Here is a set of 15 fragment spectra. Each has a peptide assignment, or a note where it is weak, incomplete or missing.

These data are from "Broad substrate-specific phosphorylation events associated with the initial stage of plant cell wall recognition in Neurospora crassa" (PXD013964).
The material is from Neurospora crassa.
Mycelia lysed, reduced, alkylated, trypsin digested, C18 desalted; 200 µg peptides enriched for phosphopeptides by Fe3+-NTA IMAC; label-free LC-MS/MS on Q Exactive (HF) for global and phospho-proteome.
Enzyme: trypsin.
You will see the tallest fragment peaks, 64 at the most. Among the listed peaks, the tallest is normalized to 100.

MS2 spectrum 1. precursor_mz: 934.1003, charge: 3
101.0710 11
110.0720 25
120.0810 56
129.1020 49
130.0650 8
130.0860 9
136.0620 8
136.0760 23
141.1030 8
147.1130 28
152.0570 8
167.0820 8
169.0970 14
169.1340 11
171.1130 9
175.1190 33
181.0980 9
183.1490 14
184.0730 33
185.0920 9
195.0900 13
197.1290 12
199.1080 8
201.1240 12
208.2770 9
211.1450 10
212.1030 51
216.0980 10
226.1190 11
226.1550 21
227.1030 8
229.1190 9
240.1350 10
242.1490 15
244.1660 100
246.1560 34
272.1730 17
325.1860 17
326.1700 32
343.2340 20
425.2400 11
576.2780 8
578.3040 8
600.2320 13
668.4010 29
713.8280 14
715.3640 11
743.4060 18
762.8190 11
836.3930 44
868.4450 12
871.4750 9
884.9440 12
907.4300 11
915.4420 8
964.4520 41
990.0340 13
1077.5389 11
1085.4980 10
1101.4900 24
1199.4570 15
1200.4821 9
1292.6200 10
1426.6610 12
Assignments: 175.1190 y(1) +R; 246.1560 y(2) +A; 181.0980 y(3)^2 +D; 576.2780 y(6) +GAS; 836.3930 y(8) +PY; 907.4300 y(9) +A; 964.4520 y(10) +G; 1077.5389 y(11) +L; 1292.6200 y(13) +SQ; 195.0900 b(2) +GH; 216.0980 y(4)-17^2; 1085.4980 b(11)-98; 226.1190 GAP internal; 242.1490 LGA internal; 325.1860 IPN internal; 101.0710 immonium Q; 110.0720 immonium H; 136.0760 immonium Y
Ranked matches:
1. GHSKSMSTSS[+79.9663]IPNISQLGAPYGASDAR isolated at M+1 | 20%
2. GHSKS[+79.9663]MSTSSIPNISQLGAPYGASDAR isolated at M+1 | 15%
3. GHS[+79.9663]KSMSTSSIPNISQLGAPYGASDAR isolated at M+1 | 15%
4. GHSKSMS[+79.9663]TSSIPNISQLGAPYGASDAR isolated at M+1 | 10%
The doubt is over which residue is modified.

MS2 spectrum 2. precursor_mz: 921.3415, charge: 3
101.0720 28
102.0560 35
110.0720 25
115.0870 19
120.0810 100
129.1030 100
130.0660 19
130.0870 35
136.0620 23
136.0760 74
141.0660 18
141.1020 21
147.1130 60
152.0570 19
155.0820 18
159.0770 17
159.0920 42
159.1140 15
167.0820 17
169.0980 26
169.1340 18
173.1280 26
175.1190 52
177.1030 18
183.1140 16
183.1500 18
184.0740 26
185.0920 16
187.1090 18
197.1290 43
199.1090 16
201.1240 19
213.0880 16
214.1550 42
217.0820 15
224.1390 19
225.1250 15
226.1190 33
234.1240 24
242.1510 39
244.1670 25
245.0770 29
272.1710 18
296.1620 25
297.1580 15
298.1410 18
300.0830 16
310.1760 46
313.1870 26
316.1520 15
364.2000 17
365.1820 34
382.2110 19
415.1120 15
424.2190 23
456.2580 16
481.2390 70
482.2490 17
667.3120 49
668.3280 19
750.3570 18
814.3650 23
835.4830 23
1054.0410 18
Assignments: 147.1130 y(1) +K; 310.1760 y(2) +Y; 424.2190 y(3) +N; 481.2390 y(4) +G; 667.3120 y(5) +W; 814.3650 y(6) +M[+15.9949]; 242.1510 b(2) +QL; 313.1870 b(3) +A; 129.1030 y(1)-18; 130.0870 y(1)-17; 750.3570 y(6)-64; 224.1390 b(2)-18; 225.1250 b(2)-17; 296.1620 b(3)-17; 382.2110 b(4)-98; 101.0720 a(1); 214.1550 a(2); 217.0820 DE-28 internal; 245.0770 DE internal; 102.0560 immonium E; 120.0810 immonium F; 136.0760 immonium Y; 159.0920 immonium W
Ranked matches:
1. QLAS[+79.9663]VGFDDDSDDEDEEM[+15.9949]WGNYK isolated at M+1 | 60%
2. QLASVGFDDDS[+79.9663]DDEDEEM[+15.9949]WGNYK isolated at M+1 | 30%
The doubt is over which residue is modified.

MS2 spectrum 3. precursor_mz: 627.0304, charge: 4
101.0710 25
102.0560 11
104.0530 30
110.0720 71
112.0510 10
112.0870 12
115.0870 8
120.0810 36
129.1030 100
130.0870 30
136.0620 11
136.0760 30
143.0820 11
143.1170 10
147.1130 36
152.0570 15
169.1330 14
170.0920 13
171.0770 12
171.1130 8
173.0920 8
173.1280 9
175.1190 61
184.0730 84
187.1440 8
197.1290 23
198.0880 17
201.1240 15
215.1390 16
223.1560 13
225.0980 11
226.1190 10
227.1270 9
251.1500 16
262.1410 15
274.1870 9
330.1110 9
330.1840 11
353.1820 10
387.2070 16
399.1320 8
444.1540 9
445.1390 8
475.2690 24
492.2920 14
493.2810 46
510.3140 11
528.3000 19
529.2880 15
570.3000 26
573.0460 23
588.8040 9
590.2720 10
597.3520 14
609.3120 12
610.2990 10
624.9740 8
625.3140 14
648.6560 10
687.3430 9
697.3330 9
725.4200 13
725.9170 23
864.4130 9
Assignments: 147.1130 y(1) +K; 262.1410 y(2) +D; 588.8040 y(10)^2; 129.1030 y(1)-18; 130.0870 y(1)-17; 198.0880 b(2)-18; 330.1110 b(3)-17; 444.1540 b(4)-18; 445.1390 b(4)-17; 101.0710 a(1); 102.0560 immonium E; 104.0530 immonium M; 112.0870 immonium R-17; 120.0810 immonium F
Ranked matches:
1. QSMDAPS[+79.9663]RASTDSIERPNFADK isolated at M+2 | 25%
2. QSMDAPSRAS[+79.9663]TDSIERPNFADK isolated at M+2 | 20%
3. QSMDAPSRAST[+79.9663]DSIERPNFADK isolated at M+2 | 10%
The doubt is over which residue is modified.

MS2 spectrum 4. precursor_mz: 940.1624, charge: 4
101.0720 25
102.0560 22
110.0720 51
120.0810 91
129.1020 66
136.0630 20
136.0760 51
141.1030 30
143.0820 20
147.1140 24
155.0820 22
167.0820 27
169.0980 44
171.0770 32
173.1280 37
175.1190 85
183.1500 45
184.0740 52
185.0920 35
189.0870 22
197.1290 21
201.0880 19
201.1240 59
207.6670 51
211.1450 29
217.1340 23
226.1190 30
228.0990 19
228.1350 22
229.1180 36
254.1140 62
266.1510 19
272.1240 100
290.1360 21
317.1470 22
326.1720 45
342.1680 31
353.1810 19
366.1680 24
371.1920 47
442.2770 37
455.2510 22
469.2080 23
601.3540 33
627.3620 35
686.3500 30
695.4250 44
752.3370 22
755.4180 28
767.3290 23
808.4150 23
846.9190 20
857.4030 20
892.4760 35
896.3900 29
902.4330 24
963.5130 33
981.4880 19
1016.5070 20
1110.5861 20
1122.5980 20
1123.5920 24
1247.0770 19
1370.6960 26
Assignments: 175.1190 y(1) +R; 442.2770 y(4) +PGL; 627.3620 y(6) +GQ; 755.4180 y(7) +Q; 892.4760 y(8) +H; 963.5130 y(9) +A; 1110.5861 y(10) +F; 1370.6960 y(12) +PY; 846.9190 y(15)^2 +HAN; 981.4880 y(18)^2 +PTA; 189.0870 b(2) +ST; 290.1360 b(3) +T; 1247.0770 y(23)-98^2; 171.0770 b(2)-18; 272.1240 b(3)-18; 371.1920 b(4)-18; 857.4030 b(9)-98; 326.1720 PLD internal; 101.0720 immonium Q; 102.0560 immonium E; 110.0720 immonium H; 120.0810 immonium F; 136.0760 immonium Y
Ranked matches:
1. STTVVS[+79.9663]EGNPLDESMS[+79.9663]PTAHANPYFAHQGQPGLR isolated at M+2 | 60%
2. STTVVS[+79.9663]EGNPLDES[+79.9663]MSPTAHANPYFAHQGQPGLR isolated at M+2 | 15%
The doubt is over which residue is modified.

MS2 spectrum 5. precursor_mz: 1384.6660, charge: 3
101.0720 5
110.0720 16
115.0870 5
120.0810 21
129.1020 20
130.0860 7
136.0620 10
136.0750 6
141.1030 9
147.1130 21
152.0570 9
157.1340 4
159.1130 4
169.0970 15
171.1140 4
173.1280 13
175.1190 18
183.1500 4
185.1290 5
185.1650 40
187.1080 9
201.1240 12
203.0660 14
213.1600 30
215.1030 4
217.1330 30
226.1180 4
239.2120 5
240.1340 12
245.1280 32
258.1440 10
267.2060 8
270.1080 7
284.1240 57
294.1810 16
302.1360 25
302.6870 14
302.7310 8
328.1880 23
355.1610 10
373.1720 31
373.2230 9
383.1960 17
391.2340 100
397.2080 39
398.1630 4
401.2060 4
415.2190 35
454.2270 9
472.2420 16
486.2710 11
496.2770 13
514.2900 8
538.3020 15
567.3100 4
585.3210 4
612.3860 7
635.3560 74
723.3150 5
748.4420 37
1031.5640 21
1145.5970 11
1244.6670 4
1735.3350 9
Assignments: 147.1130 y(1) +K; 294.1810 y(2) +F; 391.2340 y(3) +P; 538.3020 y(4) +F; 635.3560 y(5) +P; 748.4420 y(6) +I; 1031.5640 y(9) +PAD; 1145.5970 y(10) +N; 1244.6670 y(11) +V; 213.1600 b(2) +IV; 328.1880 b(3) +D; 415.2190 b(4) +S; 514.2900 b(5) +V; 585.3210 b(6) +A; 129.1020 y(1)-18; 130.0860 y(1)-17; 373.2230 y(3)-18; 397.2080 b(4)-18; 496.2770 b(5)-18; 567.3100 b(6)-18; 185.1650 a(2); 141.1030 AP-28 internal; 159.1130 SV-28 internal; 169.0970 AP internal; 171.1140 VA internal; 187.1080 SV internal; 203.0660 DS internal; 215.1030 VD internal; 217.1330 PF-28 internal; 226.1180 APG internal; 240.1340 SVA-18 internal; 245.1280 PF internal; 258.1440 SVA internal; 270.1080 PGD internal; 284.1240 PAD internal; 302.1360 VDS internal; 373.1720 DSVA internal; 401.2060 VDSV internal; 101.0720 immonium Q; 110.0720 immonium H; 120.0810 immonium F
Ranked matches:
1. IVDSVAPGDSASHAGIES[+79.9663]PSHSQLGGIQEVNPADIPFPFK isolated at M+1 | 40%
2. IVDSVAPGDS[+79.9663]ASHAGIESPSHSQLGGIQEVNPADIPFPFK isolated at M+1 | 15%
3. IVDSVAPGDSAS[+79.9663]HAGIESPSHSQLGGIQEVNPADIPFPFK isolated at M+1 | 15%
4. IVDSVAPGDSASHAGIESPSHS[+79.9663]QLGGIQEVNPADIPFPFK isolated at M+1 | 10%
The doubt is over which residue is modified.

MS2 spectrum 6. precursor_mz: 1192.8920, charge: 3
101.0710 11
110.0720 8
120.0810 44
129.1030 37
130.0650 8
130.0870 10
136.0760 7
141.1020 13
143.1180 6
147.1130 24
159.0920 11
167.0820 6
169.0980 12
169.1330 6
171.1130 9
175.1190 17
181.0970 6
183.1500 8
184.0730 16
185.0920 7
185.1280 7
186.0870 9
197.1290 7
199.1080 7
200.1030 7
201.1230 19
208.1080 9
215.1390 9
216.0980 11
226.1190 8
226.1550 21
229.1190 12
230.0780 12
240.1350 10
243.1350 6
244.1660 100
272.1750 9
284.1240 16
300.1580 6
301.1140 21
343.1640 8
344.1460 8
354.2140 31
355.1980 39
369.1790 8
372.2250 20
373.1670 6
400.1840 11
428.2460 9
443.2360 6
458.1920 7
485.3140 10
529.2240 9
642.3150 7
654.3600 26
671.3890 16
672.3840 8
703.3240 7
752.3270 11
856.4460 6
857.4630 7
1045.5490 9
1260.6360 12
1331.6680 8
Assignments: 147.1130 y(1) +K; 244.1660 y(2) +P; 372.2250 y(3) +Q; 485.3140 y(4) +L; 671.3890 y(5) +W; 857.4630 y(6) +W; 1045.5490 y(8) +ST; 1260.6360 y(10) +SQ; 1331.6680 y(11) +A; 752.3270 b(6); 129.1030 y(1)-18; 130.0870 y(1)-17; 226.1550 y(2)-18; 354.2140 y(3)-18; 355.1980 y(3)-17; 169.0980 b(2)-98; 284.1240 b(3)-98; 654.3600 b(6)-98; 703.3240 b(13)-98^2; 143.1180 VA-28 internal; 167.0820 PS-18 internal; 171.1130 VA internal; 185.0920 PS internal; 185.1280 LA internal; 186.0870 AN internal; 197.1290 LT-18 internal; 201.1230 DL-28 internal; 215.1390 LT internal; 216.0980 SQ internal; 226.1190 QP internal; 229.1190 DL internal; 230.0780 ND internal; 300.1580 DLA internal; 301.1140 AND internal; 343.1640 NDI internal; 344.1460 DID internal; 373.1670 WW internal; 400.1840 VAND internal; 458.1920 NDID internal; 101.0710 immonium Q; 120.0810 immonium F; 159.0920 immonium W
Ranked matches:
1. S[+79.9663]VDLTRPSM[+15.9949]ESGFVANDIDLASQSTWWLQPK isolated at M+2 | 75%

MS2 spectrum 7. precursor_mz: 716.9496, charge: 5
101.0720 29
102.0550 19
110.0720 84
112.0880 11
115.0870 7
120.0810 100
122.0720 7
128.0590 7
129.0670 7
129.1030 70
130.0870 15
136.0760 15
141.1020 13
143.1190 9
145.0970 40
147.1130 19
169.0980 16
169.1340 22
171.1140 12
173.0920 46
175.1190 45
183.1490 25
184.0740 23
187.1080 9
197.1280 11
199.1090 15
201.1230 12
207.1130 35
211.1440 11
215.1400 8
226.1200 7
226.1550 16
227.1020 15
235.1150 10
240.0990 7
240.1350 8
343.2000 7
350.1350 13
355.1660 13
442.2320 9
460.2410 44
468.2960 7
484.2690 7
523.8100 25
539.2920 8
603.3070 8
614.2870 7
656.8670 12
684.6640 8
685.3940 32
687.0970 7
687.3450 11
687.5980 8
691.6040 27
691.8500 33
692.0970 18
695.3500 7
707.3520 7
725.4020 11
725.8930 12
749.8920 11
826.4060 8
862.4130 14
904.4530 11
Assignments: 147.1130 y(1) +K; 460.2410 y(4) +PSE; 685.3940 y(6) +PK; 343.2000 y(6)^2; 749.8920 y(14)^2; 350.1350 b(3) +SFD; 129.1030 y(1)-18; 130.0870 y(1)-17; 173.0920 y(3)-18^2; 442.2320 y(4)-18; 862.4130 b(8)-98; 207.1130 a(2); 101.0720 immonium Q; 102.0550 immonium E; 110.0720 immonium H; 112.0880 immonium R-17; 120.0810 immonium F
Ranked matches:
1. SFDLSSRS[+79.9663]PHLAAQNGHPVPTSSAEQLPKPSEK isolated at M+1 | 25%
2. SFDLS[+79.9663]SRSPHLAAQN[+0.9840]GHPVPTSSAEQLPKPSEK | 10%
3. SFDLS[+79.9663]SRSPHLAAQNGHPVPTSSAEQLPKPSEK isolated at M+1 | 10%
4. SFDLSS[+79.9663]RSPHLAAQNGHPVPTSSAEQLPKPSEK isolated at M+1 | 10%

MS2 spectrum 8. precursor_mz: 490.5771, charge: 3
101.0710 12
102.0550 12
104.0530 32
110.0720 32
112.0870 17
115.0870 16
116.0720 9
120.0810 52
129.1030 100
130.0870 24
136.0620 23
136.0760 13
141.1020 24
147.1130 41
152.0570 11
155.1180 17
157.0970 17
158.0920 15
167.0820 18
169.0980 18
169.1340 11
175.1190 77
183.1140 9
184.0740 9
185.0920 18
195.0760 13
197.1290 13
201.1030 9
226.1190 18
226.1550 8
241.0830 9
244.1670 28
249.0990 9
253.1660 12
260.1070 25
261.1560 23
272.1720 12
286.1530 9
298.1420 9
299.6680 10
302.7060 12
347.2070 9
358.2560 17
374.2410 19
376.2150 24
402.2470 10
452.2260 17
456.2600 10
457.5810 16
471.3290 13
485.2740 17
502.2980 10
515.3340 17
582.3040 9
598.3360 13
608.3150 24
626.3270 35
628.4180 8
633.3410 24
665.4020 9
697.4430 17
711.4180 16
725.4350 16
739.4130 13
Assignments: 175.1190 y(1) +R; 376.2150 y(6)^2; 286.1530 b(2) +RE; 158.0920 y(1)-17; 452.2260 b(4)-98; 457.5810 parent-98^3; 102.0550 immonium E; 112.0870 immonium R-17
Ranked matches:
1. REPS[+79.9663]PAPPPRER isolated at M+1 | 45%
2. NSIYFLHLS[+79.9663]APK | 5%
The fragments do not clearly separate these candidates.

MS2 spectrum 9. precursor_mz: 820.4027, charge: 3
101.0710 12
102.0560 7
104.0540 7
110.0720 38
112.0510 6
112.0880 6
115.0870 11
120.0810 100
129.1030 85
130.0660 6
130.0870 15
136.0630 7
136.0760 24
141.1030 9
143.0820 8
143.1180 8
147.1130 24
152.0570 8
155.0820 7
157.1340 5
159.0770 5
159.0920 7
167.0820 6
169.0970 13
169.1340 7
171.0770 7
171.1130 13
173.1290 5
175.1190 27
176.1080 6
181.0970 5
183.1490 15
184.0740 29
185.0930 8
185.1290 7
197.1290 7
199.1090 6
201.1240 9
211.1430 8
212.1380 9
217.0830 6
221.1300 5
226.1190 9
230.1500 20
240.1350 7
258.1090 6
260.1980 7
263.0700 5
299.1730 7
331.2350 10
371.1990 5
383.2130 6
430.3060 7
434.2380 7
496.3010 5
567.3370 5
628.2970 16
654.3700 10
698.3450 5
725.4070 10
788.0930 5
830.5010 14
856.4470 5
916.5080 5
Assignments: 147.1130 y(1) +K; 260.1980 y(2) +L; 331.2350 y(3) +A; 430.3060 y(4) +V; 830.5010 y(8); 230.1500 b(2) +TK; 129.1030 y(1)-18; 130.0870 y(1)-17; 212.1380 b(2)-18; 299.1730 b(3)-98; 104.0540 immonium M; 110.0720 immonium H; 136.0760 immonium Y
Ranked matches:
1. TKS[+79.9663]PSTHASYLDM[+15.9949]ITDAIVALK isolated at M+1 | 55%
2. TKSPSTHASY[+79.9663]LDM[+15.9949]ITDAIVALK isolated at M+1 | 15%
3. TKSPSTHAS[+79.9663]YLDM[+15.9949]ITDAIVALK isolated at M+1 | 5%
4. T[+79.9663]KSPSTHASYLDM[+15.9949]ITDAIVALK isolated at M+1 | 5%
The doubt is over which residue is modified.

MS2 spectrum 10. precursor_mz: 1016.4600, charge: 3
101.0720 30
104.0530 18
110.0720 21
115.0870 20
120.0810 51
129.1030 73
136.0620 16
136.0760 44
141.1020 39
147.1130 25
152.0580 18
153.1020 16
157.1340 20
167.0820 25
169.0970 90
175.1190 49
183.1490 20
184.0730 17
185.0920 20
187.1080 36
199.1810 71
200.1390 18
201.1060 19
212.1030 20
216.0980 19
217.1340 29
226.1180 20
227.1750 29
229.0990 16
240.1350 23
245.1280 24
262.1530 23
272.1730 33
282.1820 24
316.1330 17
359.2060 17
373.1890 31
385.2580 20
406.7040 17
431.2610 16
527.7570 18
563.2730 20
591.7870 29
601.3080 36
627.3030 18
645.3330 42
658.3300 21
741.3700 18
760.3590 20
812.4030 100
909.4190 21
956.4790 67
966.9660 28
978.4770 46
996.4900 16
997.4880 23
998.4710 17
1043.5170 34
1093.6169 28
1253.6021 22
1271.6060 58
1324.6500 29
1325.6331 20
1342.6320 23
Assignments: 175.1190 y(1) +R; 272.1730 y(2) +P; 359.2060 y(3) +S; 645.3330 y(6) +NAT; 760.3590 y(7) +D; 956.4790 y(9) +PV; 1043.5170 y(10) +S; 1271.6060 y(12) +PM; 909.4190 y(17)^2; 1253.6021 y(12)-18; 627.3030 y(12)-18^2; 316.1330 SPM internal; 373.1890 PFQ internal; 101.0720 immonium Q; 104.0530 immonium M; 120.0810 immonium F
Ranked matches:
1. SKMS[+79.9663]PLNTDSSPFQSSPMSPVDNATSPR isolated at M+2 | 40%
2. S[+79.9663]KMSPLNTDSSPFQSSPMSPVDNATSPR isolated at M+2 | 25%
3. SKMSPLNTDSS[+79.9663]PFQSSPMSPVDNATSPR isolated at M+2 | 10%
4. SKMS[+79.9663]PLN[+0.9840]TDSSPFQSSPMSPVDNATSPR isolated at M+1 | 5%

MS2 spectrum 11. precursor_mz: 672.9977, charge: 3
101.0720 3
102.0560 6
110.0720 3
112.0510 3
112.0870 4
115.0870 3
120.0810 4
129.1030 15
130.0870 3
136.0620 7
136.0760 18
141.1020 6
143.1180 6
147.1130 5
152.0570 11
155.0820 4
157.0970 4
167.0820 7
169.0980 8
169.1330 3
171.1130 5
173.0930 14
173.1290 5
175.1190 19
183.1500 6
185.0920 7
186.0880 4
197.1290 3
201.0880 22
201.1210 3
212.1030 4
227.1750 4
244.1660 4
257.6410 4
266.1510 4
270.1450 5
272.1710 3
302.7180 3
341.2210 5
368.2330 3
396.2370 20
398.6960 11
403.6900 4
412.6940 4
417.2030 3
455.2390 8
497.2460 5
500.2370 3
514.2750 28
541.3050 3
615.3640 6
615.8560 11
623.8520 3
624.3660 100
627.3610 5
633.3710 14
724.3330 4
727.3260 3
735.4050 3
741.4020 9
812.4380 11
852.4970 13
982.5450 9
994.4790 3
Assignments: 175.1190 y(1) +R; 514.2750 y(4) +PNQ; 257.6410 y(4)^2; 627.3610 y(5) +L; 741.4020 y(6) +N; 812.4380 y(7) +A; 982.5450 y(9) +GI; 169.0980 b(2) +PA; 270.1450 b(3) +T; 500.2370 b(5) +TE; 497.2460 y(4)-17; 727.3260 b(8)-98; 994.4790 b(11)-98; 141.1020 a(2); 101.0720 immonium Q; 102.0560 immonium E; 112.0870 immonium R-17
Ranked matches:
1. PATTESAS[+79.9663]PIGIANLPNQR | 90%
2. PATTES[+79.9663]ASPIGIANLPNQR | 10%
The doubt is over which residue is modified.

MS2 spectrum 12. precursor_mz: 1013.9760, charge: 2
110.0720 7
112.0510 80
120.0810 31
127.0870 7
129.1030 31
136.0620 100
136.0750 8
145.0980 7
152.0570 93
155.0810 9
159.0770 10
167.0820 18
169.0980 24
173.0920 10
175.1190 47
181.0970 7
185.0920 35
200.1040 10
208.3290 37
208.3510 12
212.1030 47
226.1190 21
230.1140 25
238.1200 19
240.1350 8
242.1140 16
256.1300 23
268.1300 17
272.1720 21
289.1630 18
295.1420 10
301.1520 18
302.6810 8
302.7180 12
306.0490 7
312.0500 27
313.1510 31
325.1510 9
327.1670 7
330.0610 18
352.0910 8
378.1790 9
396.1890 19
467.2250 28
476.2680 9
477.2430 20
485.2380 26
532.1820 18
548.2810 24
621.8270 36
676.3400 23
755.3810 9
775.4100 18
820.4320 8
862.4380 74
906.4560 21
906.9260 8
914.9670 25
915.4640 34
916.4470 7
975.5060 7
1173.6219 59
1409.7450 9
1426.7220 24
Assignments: 175.1190 y(1) +R; 289.1630 y(2) +N; 477.2430 y(4) +ST; 548.2810 y(5) +A; 676.3400 y(6) +Q; 775.4100 y(7) +V; 862.4380 y(8) +S; 1173.6219 y(11) +PTI; 159.0770 b(2) +AS; 230.1140 b(3) +A; 301.1520 b(4) +A; 621.8270 y(12)-98^2; 1426.7220 y(14)-98; 212.1030 b(3)-18; 485.2380 b(6)-18; 352.0910 PSS[+79.9663] internal
Ranked matches:
1. ASAATTPSS[+79.9663]PTISVQASTNR | 65%
2. ASAATT[+79.9663]PSSPTISVQASTNR | 20%
3. ASAAT[+79.9663]TPSSPTISVQASTNR | 10%
4. ASAATTPS[+79.9663]SPTISVQASTNR | 5%
The doubt is over which residue is modified.

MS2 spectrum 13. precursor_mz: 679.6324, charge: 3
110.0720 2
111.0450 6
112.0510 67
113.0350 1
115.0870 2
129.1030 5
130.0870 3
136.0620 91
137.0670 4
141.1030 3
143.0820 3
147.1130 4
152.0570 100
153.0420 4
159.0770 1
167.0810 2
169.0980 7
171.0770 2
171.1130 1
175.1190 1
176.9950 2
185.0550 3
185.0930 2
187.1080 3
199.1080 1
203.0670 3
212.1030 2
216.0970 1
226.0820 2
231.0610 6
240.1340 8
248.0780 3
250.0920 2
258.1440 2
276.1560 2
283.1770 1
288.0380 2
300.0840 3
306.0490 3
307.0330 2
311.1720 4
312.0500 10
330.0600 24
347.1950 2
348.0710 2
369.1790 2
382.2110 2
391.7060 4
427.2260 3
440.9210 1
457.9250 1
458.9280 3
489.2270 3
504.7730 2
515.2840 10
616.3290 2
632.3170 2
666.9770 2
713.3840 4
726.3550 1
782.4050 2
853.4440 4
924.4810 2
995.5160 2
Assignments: 147.1130 y(1) +K; 276.1560 y(2) +E; 347.1950 y(3) +A; 515.2840 y(5) +PA; 258.1440 y(5)^2; 616.3290 y(6) +T; 713.3840 y(7) +P; 231.0610 b(2) +DD; 129.1030 y(1)-18; 130.0870 y(1)-17; 782.4050 y(8)-98; 391.7060 y(8)-98^2; 853.4440 y(9)-98; 427.2260 y(9)-98^2; 924.4810 y(10)-98; 995.5160 y(11)-98; 300.0840 b(3)-18; 203.0670 a(2)
Ranked matches:
1. DDSTTNAPAAAAAS[+79.9663]PTPAAEK | 90%

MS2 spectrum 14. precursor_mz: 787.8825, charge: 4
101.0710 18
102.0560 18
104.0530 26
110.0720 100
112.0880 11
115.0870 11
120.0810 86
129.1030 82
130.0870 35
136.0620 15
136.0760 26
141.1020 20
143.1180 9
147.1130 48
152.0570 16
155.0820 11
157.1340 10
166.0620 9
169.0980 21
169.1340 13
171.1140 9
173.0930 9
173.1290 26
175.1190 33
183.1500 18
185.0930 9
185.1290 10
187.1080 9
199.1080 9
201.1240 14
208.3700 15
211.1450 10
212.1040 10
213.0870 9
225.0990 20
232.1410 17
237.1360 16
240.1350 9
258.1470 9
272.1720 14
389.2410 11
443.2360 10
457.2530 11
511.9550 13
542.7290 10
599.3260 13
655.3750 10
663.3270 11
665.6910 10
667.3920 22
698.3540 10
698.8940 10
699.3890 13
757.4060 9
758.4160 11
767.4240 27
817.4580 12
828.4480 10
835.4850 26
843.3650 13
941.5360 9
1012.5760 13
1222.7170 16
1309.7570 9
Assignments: 147.1130 y(1) +K; 389.2410 y(3) +LE; 757.4060 y(6) +RPD; 828.4480 y(7) +A; 941.5360 y(8) +L; 1012.5760 y(9) +A; 1222.7170 y(11) +PI; 1309.7570 y(12) +S; 655.3750 y(12)^2; 698.8940 y(13)^2 +S; 767.4240 y(14)^2 +H; 511.9550 y(14)^3; 129.1030 y(1)-18; 130.0870 y(1)-17; 258.1470 y(2)-18; 758.4160 y(14)-18^2; 843.3650 b(9)-98; 102.0560 immonium E; 104.0530 immonium M; 110.0720 immonium H; 112.0880 immonium R-17
Ranked matches:
1. S[+79.9663]DSVRGGSDNGSMALVHSSPIALARPDLEK isolated at M+2 | 40%
2. SDS[+79.9663]VRGGSDNGSMALVHSSPIALARPDLEK isolated at M+2 | 25%
3. SDSVRGGS[+79.9663]DNGSMALVHSSPIALARPDLEK isolated at M+2 | 15%
4. SDSVRGGSDNGS[+79.9663]MALVHSSPIALARPDLEK isolated at M+2 | 5%
The doubt is over which residue is modified.

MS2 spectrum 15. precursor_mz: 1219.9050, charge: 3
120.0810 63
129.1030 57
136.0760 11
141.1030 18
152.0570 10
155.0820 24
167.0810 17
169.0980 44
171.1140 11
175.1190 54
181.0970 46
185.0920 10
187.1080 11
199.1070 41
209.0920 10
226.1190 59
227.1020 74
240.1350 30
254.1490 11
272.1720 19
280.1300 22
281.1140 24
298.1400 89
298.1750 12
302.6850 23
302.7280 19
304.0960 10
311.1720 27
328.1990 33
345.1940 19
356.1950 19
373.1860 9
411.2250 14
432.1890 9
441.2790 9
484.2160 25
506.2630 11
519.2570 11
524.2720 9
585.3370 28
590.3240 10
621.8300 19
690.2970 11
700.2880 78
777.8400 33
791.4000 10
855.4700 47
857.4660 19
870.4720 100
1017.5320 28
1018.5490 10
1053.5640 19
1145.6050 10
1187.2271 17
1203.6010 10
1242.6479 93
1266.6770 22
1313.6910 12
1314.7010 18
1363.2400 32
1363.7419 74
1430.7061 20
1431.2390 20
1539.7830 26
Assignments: 175.1190 y(1) +R; 585.3370 y(5); 870.4720 y(8) +PST; 1017.5320 y(9) +F; 1145.6050 y(11) +GA; 1242.6479 y(12) +P; 621.8300 y(12)^2; 1313.6910 y(13) +A; 1539.7830 y(15) +PE; 690.2970 b(6); 226.1190 APG internal; 280.1300 PEA-18 internal; 298.1400 PEA internal; 373.1860 PGAF internal; 411.2250 LPEA internal; 120.0810 immonium F; 1314.7010 y(13) 13C
Ranked matches:
1. EDKTSEPESEPS[+79.9663]PLPEAITPEAPGAFPSTPAIER isolated at M+1 | 45%
2. EDKTSEPES[+79.9663]EPSPLPEAITPEAPGAFPSTPAIER isolated at M+1 | 30%
3. EDKTSEPESEPSPLPEAIT[+79.9663]PEAPGAFPSTPAIER isolated at M+1 | 5%
4. EDKTS[+79.9663]EPESEPSPLPEAITPEAPGAFPSTPAIER isolated at M+1 | 5%
The doubt is over which residue is modified.